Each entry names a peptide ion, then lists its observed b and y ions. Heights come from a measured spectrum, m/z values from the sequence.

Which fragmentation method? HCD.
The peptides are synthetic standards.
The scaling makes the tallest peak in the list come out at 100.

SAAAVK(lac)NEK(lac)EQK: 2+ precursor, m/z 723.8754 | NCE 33
1288.6743 = 8 y10,
1217.6372 = 25 y9,
1146.6001 = 39 y8,
1047.5317 = 100 y7,
847.4156 = 63 y6,
843.4207 = 1 b8,
733.3727 = 16 y5,
644.8408 = 1 y10^2+,
604.3301 = 21 y4,
600.3351 = 2 b6,
573.8037 = 7 y8^2+,
524.2695 = 11 y7^2+,
404.2140 = 10 y3,
400.2191 = 11 b5,
301.1506 = 56 b4,
275.1714 = 10 y2,
230.1135 = 82 b3,
159.0764 = 43 b2,
147.1128 = 15 y1

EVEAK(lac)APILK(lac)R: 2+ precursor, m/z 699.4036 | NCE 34
1169.6888 = 23 y9,
1040.6462 = 31 y8,
969.6091 = 31 y7,
769.4930 = 73 y6,
698.4559 = 100 y5,
629.3141 = 1 b5,
601.4032 = 4 y4,
488.3191 = 9 y3,
485.3082 = 1 y7^2+,
429.1980 = 3 b4,
385.2502 = 1 y6^2+,
375.2350 = 6 y2,
358.1609 = 9 b3,
349.7316 = 4 y5^2+,
315.1607 = 1 b5^2+,
229.1183 = 12 b2,
175.1190 = 15 y1

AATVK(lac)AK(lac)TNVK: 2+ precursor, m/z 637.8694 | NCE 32
1132.6572 = 9 y9,
1128.6259 = 1 b10,
1031.6095 = 21 y8,
1029.5575 = 1 b9,
932.5411 = 100 y7,
915.5146 = 2 b8,
814.4669 = 1 b7,
732.4250 = 86 y6,
661.3879 = 39 y5,
614.3508 = 1 b6,
602.3508 = 1 y10^2+,
566.8323 = 7 y9^2+,
543.3137 = 6 b5,
516.3084 = 14 y8^2+,
515.2824 = 4 b9^2+,
466.7742 = 32 y7^2+,
461.2718 = 29 y4,
458.2609 = 1 b8^2+,
366.7162 = 1 y6^2+,
360.2242 = 10 y3,
343.1976 = 12 b4,
272.1605 = 7 b5^2+,
246.1812 = 7 y2,
244.1292 = 40 b3,
147.1128 = 19 y1,
143.0815 = 21 b2

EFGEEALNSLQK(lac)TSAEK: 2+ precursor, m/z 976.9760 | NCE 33
1677.7966 = 23 b15,
1361.7271 = 32 y12,
1290.6899 = 50 y11,
1177.6060 = 80 y10,
1063.5630 = 69 y9,
977.4211 = 68 b9,
976.5309 = 31 y8,
863.4469 = 47 y7,
776.3461 = 13 b7,
735.3883 = 54 y6,
535.2722 = 100 y5,
463.1823 = 35 b4,
434.2245 = 77 y4,
347.1925 = 23 y3,
334.1397 = 37 b3,
277.1183 = 27 b2,
276.1554 = 20 y2,
147.1128 = 39 y1

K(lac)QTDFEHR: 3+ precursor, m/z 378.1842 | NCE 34
804.3635 = 10 y6,
703.3158 = 25 y5,
588.2889 = 26 y4,
545.2566 = 7 b4,
441.2205 = 32 y3,
430.2296 = 9 b3,
352.1616 = 4 y5^2+,
329.1819 = 26 b2,
312.1779 = 76 y2,
294.6481 = 8 y4^2+,
175.1190 = 100 y1,
156.5926 = 10 y2^2+

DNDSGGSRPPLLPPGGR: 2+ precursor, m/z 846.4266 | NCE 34
1517.7343 = 5 b16,
1209.5858 = 42 b12,
1096.5018 = 5 b11,
903.5411 = 65 y9,
806.4883 = 5 y8,
789.3122 = 28 b8,
788.9131 = 77 y16^2+,
731.8917 = 5 y15^2+,
674.3782 = 100 y14^2+,
630.8622 = 7 y13^2+,
596.3515 = 9 y6,
573.8408 = 4 y11^2+,
530.3247 = 3 y10^2+,
483.2674 = 63 y5,
452.2742 = 7 y9^2+,
386.2146 = 7 y4,
345.1041 = 5 b3,
232.1404 = 3 y2,
230.0771 = 5 b2,
175.1190 = 17 y1